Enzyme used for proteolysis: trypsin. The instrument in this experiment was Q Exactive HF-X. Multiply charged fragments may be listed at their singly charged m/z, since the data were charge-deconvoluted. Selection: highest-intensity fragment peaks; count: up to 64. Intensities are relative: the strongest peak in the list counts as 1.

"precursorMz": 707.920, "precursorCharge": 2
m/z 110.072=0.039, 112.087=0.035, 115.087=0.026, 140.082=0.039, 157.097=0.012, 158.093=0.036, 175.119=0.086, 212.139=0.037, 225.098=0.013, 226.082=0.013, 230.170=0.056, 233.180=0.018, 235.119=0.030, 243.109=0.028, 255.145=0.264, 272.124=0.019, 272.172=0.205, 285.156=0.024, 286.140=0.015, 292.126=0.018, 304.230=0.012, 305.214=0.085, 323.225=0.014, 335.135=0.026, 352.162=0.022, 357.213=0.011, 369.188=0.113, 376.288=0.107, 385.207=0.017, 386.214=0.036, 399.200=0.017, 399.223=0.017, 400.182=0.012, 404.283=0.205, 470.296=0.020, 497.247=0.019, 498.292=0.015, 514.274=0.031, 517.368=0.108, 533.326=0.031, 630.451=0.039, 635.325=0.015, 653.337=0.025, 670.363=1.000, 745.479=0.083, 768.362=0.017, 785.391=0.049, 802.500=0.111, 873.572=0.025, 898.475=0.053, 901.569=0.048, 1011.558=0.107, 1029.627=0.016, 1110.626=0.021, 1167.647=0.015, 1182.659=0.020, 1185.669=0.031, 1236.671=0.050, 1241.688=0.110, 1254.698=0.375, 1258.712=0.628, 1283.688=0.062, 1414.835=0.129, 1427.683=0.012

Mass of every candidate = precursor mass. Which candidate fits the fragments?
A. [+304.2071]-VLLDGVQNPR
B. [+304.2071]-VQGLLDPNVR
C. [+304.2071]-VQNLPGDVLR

[+304.2071]-VLLDGVQNPR, option A.

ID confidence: secure
Peak assignments: y(1) 175.119; y(2) 272.172; y(3) 386.214; y(4) 514.274; y(6) 670.363; y(7) 785.391; y(8) 898.475; y(9) 1011.558; b(1) 404.283; b(2) 517.368; b(3) 630.451; b(4) 745.479; b(5) 802.500; b(6) 901.569; b(7) 1029.627; y(1)-NH3 158.093; y(2)-NH3 255.145; y(3)-NH3 369.188; y(4)-NH3 497.247; y(6)-NH3 653.337; y(7)-NH3 768.362; a(1) 376.288; a(6) 873.572; p 1414.835; internal GV 157.097; internal QN 243.109; internal DGV 272.124; internal GVQ 285.156; internal LDG 286.140; internal LDGV 385.207; internal GVQN 399.200; internal LLDG 399.223; internal DGVQ 400.182; imm. R-NH3 112.087; cleaved tag 305.214